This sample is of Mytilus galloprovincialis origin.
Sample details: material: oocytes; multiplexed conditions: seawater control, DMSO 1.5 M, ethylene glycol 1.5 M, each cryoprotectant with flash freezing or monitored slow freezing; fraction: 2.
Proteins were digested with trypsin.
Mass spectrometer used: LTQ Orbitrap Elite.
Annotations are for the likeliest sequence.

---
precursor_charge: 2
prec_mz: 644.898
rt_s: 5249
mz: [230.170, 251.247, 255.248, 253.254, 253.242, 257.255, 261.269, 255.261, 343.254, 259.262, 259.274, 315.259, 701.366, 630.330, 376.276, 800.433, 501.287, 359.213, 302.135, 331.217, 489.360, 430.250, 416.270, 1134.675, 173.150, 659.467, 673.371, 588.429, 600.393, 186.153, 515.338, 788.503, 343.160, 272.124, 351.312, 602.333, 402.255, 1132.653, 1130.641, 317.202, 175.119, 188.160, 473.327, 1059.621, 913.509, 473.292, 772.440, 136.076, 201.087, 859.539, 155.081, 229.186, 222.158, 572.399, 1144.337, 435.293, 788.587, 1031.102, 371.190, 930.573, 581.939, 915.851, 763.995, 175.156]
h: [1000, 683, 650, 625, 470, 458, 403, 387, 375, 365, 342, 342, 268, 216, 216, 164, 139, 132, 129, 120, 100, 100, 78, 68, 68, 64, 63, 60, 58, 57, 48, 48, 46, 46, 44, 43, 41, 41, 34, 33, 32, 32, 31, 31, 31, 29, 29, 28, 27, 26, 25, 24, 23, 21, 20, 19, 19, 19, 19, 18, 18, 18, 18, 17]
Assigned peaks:
y1 376.276
y2 489.360
y3 588.429
y4 659.467
y5 788.503
y6 859.539
y7 930.573
b1 359.213
b2 430.250
b3 501.287
b4 630.330
b5 701.366
b6 800.433
a1 331.217
a2 402.255
a3 473.292
a4 602.333
a5 673.371
a6 772.440
cleaved tag 230.170
Top hit: [TMT6plex]-EAAEAVIK[TMT6plex]
Confidence: 99%
Formula: C52[13C]8H103N11[15N]2O17; Backbone bonds with an ion: 7 of 7; Organism: Mytilus galloprovincialis; Measured neutral mass: 1287.781 Da; Order taken from the database: none